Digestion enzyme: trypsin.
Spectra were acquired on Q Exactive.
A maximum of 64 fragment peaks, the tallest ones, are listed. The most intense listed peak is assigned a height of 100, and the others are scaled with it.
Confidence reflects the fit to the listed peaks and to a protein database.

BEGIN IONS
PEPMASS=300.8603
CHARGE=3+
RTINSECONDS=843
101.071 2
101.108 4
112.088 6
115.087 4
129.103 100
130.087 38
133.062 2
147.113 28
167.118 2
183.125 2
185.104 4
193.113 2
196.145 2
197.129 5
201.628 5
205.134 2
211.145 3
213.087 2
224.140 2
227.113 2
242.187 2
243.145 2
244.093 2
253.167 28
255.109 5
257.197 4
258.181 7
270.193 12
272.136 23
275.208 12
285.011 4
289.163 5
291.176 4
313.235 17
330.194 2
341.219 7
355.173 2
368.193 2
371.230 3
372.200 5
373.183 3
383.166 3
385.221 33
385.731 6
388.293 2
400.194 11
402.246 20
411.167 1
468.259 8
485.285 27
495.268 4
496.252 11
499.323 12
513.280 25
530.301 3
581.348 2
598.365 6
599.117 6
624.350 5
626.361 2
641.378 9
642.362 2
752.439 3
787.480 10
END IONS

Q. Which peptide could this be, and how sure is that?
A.
1) IRDQLKK (confidence 98%)

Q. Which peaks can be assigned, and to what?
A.
- 101.071: imm. Q
- 101.108: imm. K
- 112.088: imm. R-NH3
- 129.103: y1-H2O
- 130.087: y1-NH3
- 147.113: y1
- 193.113: b3(2+)
- 242.187: internal LK
- 244.093: internal DQ
- 253.167: b2-NH3
- 257.197: y2-H2O
- 258.181: y2-NH3
- 270.193: b2
- 272.136: internal RD
- 275.208: y2
- 368.193: b3-NH3
- 385.221: b3
- 385.731: y6-NH3(2+)
- 388.293: y3
- 400.194: internal RDQ
- 485.285: a4
- 495.268: b4-H2O
- 496.252: b4-NH3
- 499.323: y4-NH3
- 513.280: b4
- 598.365: a5
- 626.361: b5
- 787.480: y6

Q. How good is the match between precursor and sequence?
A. Theory gives m/z 300.8590; the error is then +4.2 ppm.

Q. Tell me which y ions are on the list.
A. y1, y2, y3 and y6.

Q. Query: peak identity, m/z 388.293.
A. At m/z 388.293: y3, corresponding to the last 3 residues (LKK), charge 1+.

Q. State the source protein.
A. Alpha-mannosidase (FUT82_03790, A0AAE6ISU0, Treponema phagedenis), residues 10 to 16 (other genes whose proteins hold it: 2).